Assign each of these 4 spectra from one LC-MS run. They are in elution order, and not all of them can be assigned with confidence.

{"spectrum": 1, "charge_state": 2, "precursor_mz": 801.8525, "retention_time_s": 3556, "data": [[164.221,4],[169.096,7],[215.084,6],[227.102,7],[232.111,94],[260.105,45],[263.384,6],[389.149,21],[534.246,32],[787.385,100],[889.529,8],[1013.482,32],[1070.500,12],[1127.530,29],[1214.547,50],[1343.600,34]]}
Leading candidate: C[+57.0215]VESGGPEPGVGC[+57.0215]AGR[+14.0157] 0.35
Measured neutral mass: 1601.690 Da
What each peak is: 227.102: int(PE); 232.111: a2; 260.105: b2; 389.149: b3; 534.246: y5; 787.385: y8; 1013.482: y10; 1070.500: y11; 1127.530: y12; 1214.547: y13; 1343.600: y14

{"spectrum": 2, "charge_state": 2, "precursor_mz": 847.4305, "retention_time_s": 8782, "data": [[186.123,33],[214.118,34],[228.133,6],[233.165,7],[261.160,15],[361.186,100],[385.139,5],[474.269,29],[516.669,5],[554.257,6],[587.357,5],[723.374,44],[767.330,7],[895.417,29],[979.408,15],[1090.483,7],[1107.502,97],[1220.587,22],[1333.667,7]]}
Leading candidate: NVFLLPDGN[+0.9840]GEFSRK 0.90
Calculated monoisotopic mass: 1692.8471 Da
Error: -0.4 ppm
Bond coverage: 6 of 14
Measured neutral mass: 1692.846 Da
What each peak is: 186.123: a2; 214.118: b2; 233.165: int(FL-CO); 261.160: int(FL); 361.186: b3; 474.269: b4; 554.257: y10^2+; 587.357: b5; 723.374: y6; 895.417: y8; 1090.483: y10-NH3; 1107.502: y10; 1220.587: y11; 1333.667: y12

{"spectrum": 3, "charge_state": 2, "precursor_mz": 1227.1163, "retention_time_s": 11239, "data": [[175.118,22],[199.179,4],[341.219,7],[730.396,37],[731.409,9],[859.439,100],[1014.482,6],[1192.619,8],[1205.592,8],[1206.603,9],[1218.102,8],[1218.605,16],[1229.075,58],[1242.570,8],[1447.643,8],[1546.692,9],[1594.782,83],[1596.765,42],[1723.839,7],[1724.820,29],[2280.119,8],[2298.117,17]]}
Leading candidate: LINYC[+57.0215]LVVGGTGPLDEWGIAGAR + a sodium ion in place of a proton (+21.982 Da) (site open) 0.40
Measured neutral mass: 2452.218 Da
What each peak is: 175.118: y1; 199.179: a2; 341.219: b3; 730.396: y7; 859.439: y8; 1218.102: prec-H2O^2+; 1218.605: prec-NH3^2+; 1594.782: b15; 1723.839: b16

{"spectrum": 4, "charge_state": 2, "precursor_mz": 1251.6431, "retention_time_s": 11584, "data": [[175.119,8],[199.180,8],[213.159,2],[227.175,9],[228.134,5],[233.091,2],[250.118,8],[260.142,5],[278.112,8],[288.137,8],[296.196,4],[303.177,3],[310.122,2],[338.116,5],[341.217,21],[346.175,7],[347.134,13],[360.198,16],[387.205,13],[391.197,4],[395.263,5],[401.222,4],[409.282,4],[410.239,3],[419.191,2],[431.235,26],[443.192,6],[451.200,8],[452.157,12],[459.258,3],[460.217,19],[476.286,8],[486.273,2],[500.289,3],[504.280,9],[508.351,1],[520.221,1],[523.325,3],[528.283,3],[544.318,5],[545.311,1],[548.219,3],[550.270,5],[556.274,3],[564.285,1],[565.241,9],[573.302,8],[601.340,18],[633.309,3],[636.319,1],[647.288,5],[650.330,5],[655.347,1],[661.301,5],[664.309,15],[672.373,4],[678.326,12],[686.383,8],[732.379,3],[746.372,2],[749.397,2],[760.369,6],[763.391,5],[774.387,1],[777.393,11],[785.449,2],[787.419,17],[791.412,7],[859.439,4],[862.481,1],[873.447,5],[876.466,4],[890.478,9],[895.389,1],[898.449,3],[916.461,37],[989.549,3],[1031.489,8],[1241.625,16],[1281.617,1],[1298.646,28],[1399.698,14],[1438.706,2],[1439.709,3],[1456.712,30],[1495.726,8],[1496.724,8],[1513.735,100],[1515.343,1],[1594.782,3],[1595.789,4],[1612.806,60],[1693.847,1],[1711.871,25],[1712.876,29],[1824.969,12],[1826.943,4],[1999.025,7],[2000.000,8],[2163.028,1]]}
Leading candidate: LINYC[+71.0371]LVVGGTGPLDEWGIAGQR 0.90
Calculated monoisotopic mass: 2501.2737 Da
Error: -0.8 ppm
Bond coverage: 20 of 22
Measured neutral mass: 2501.272 Da
What each peak is: 175.119: y1; 199.180: a2; 213.159: int(LV); 227.175: b2; 228.134: int(IN); 250.118: int(NY-CO); 260.142: int(C[+71.0371]L-CO); 278.112: int(NY); 288.137: int(C[+71.0371]L); 303.177: y2; 310.122: int(YC[+71.0371]-CO); 338.116: int(YC[+71.0371]); 341.217: b3; 360.198: y3; 387.205: int(C[+71.0371]LV); 391.197: int(INY); 431.235: y4; 451.200: int(YC[+71.0371]L); 452.157: int(NYC[+71.0371]); 476.286: a4; 486.273: b4-H2O; 504.280: b4; 544.318: y5; 550.270: int(YC[+71.0371]LV); 565.241: int(INYC[+71.0371]); 601.340: y6; 650.330: a5; 661.301: b5-NH3; 678.326: b5; 774.387: b6-NH3; 787.419: y7; 791.412: b6; 862.481: a7; 873.447: b7-NH3; 890.478: b7; 898.449: y8-H2O; 916.461: y8; 989.549: b8; 1031.489: y9; 1241.625: y11; 1281.617: y12-NH3; 1298.646: y12; 1399.698: y13; 1438.706: y14-H2O; 1439.709: y14-H2O iso1; 1456.712: y14; 1495.726: y15-H2O; 1496.724: y15-H2O iso1; 1513.735: y15; 1594.782: y16-H2O; 1595.789: y16-NH3; 1612.806: y16; 1693.847: y17-H2O; 1711.871: y17; 1712.876: y17 iso1; 1824.969: y18

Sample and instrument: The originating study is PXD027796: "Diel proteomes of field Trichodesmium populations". Field populations of the nitrogen-fixing cyanobacterium Trichodesmium were sampled over a diel cycle in the subtropical Atlantic to follow day-night oscillations of the proteome. Colonies were collected in biological triplicate at several time points, and the study asks how photosynthesis and nitrogen fixation can occur together during the day. Conditions of this sample: organism: Trichodesmium; material: colonies of mixed morphology; setting: open ocean surface, subtropical Atlantic; extract: SDS protein extract, tryptic digest. Digest: trypsin. Instrument | Q Exactive HF.